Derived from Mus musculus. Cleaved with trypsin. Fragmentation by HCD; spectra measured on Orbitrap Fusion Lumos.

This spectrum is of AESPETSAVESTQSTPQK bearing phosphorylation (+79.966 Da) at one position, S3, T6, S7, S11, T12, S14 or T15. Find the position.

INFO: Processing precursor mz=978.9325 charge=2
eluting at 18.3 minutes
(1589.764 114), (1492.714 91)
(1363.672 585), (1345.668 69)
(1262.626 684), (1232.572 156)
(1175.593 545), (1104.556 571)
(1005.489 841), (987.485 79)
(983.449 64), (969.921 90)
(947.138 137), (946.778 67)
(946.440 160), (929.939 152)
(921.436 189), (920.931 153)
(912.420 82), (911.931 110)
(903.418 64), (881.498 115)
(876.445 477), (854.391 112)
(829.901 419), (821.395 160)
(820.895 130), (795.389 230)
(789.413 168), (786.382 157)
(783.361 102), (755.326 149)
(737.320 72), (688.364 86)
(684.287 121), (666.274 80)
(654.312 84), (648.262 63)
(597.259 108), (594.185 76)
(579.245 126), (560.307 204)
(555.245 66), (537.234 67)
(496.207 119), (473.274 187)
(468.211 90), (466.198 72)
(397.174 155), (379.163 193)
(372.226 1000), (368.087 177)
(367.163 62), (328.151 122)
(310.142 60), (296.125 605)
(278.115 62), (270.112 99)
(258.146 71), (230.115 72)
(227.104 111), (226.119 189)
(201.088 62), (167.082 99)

Result: site S3, AES[Phospho]PETSAVESTQSTPQK. What is seen for b3 at 368.087, y15²⁺ at 795.389 and y13 at 1363.672 fits S3 and does not fit T6. Judged by y15²⁺ at 795.389, y12 at 1262.626 and y13 at 1363.672, the fit is to S3 and not to S7. With the modification on S3 there is a fit to y9 at 1005.489, y12 at 1262.626 and y13 at 1363.672; with it on S11 there is not.

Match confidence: 0.99
Ion assignments: {"201.088": "b2", "226.119": "internal PQ", "227.104": "internal PE", "230.115": "internal TQ", "258.146": "y2-NH3", "270.112": "b3-H3PO4", "310.142": "internal PET-H2O", "328.151": "internal PET", "367.163": "b4-H3PO4", "368.087": "b3", "372.226": "y3", "473.274": "y4", "496.207": "b5-H3PO4", "560.307": "y5", "594.185": "b5", "597.259": "b6-H3PO4", "684.287": "b7-H3PO4", "688.364": "y6", "755.326": "b8-H3PO4", "786.382": "y15-H2O²⁺", "789.413": "y7", "795.389": "y15²⁺", "829.901": "y16-H3PO4²⁺", "854.391": "b9-H3PO4", "876.445": "y8", "929.939": "p-H3PO4²⁺", "969.921": "p-H2O²⁺", "987.485": "y9-H2O", "1005.489": "y9", "1104.556": "y10", "1175.593": "y11", "1262.626": "y12", "1345.668": "y13-H2O", "1363.672": "y13", "1492.714": "y14", "1589.764": "y15"}